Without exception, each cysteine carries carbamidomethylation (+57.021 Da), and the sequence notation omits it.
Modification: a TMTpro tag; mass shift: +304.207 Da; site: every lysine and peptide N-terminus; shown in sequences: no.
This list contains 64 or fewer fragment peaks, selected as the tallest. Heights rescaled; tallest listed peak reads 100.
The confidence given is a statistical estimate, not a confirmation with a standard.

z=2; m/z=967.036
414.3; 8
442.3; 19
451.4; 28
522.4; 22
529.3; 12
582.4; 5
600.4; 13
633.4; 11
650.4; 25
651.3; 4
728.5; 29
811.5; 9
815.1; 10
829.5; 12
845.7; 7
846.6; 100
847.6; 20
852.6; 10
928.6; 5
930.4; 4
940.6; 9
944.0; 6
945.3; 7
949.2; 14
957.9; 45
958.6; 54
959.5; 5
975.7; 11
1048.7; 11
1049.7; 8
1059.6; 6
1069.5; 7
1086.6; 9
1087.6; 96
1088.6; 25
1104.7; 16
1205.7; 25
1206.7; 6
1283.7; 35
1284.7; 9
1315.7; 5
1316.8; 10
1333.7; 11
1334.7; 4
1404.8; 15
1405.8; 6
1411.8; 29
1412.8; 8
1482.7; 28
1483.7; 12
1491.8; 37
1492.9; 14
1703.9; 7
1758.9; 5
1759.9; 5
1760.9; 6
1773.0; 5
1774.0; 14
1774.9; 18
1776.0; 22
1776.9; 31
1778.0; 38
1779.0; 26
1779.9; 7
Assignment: HSAQTEEPVQAK
Reliability: near certain
Competing matches: none in contention
Formula: C71[13C]14H139N19[15N]4O27 | Theoretical neutral mass: 1932.0562 Da | Organism: Homo sapiens | Neutral mass: 1932.057 Da
Annotated peaks: a1 414.3, b1 442.3, y1 451.4, y2 522.4, b2 529.3, b3-18 582.4, b3 600.4, y3-17 633.4, y3 650.4, y3 isotope 651.3, b4 728.5, b5-18 811.5, b5 829.5, y5 846.6, y5 isotope 847.6, b6-18 940.6, parent-18^2+ 957.9, y6 975.7, a7 1059.6, b7-18 1069.5, y7-18 1086.6, b7 1087.6, b7 isotope 1088.6, y7 1104.7, y8 1205.7, y8 isotope 1206.7, b9 1283.7, b9 isotope 1284.7, y9-18 1315.7, y9-17 1316.8, y9 1333.7, y9 isotope 1334.7, y10 1404.8, y10 isotope 1405.8, b10 1411.8, b10 isotope 1412.8, b11 1482.7, b11 isotope 1483.7, y11 1491.8, y11 isotope 1492.9

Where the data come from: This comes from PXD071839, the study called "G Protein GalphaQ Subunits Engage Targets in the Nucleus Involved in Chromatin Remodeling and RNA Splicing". Derived from Homo sapiens. Proteolysis: trypsin. How were the spectra acquired? On Orbitrap Fusion, using CID. Fragment tolerance: 0.5 m/z.